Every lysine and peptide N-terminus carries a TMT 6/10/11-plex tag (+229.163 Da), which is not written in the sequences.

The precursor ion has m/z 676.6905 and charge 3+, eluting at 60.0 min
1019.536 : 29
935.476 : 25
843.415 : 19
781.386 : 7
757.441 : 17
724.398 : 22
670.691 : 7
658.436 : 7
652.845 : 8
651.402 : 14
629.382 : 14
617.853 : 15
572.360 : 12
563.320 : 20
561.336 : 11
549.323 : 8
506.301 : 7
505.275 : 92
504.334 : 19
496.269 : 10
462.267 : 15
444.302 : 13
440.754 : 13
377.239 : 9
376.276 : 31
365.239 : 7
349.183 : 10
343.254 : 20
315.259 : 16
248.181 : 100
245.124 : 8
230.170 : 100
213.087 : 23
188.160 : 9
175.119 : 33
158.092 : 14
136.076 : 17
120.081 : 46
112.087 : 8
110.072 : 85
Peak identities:
m/z 230.170: cleaved tag
m/z 505.275: y8^2
m/z 120.081: imm. F
m/z 175.119: y1
m/z 1019.536: b7
m/z 724.398: y6
m/z 343.254: b1
m/z 843.415: y14^2
m/z 136.076: imm. Y
m/z 757.441: b5
m/z 315.259: a1
m/z 462.267: y4
m/z 158.092: y1-NH3
m/z 629.382: b4
m/z 444.302: b2
m/z 440.754: y7^2
m/z 572.360: b3
m/z 561.336: y5
m/z 349.183: y3
m/z 496.269: y8-H2O^2
m/z 112.087: imm. R-NH3
m/z 245.124: y2-NH3
m/z 652.845: b9^2
m/z 670.691: parent-H2O^3
Proposed peptide: ITQGQFDERYVLSSR, 0.99
Formula: C86[13C]4H143N24[15N]O28
Matched intensity: 59%
Bond coverage: 12 of 14
Precursor neutral mass: 2027.050 Da

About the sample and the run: Biological source: Equus caballus. Sample details: strain: Warmblood; material: gluteus medius muscle; mixed groups: myofibrillar myopathy and control horses in one TMT10 set; extract: RIPA buffer protein extract, tryptic peptides. Digestion enzyme: trypsin. Note that the instrument was Q Exactive HF.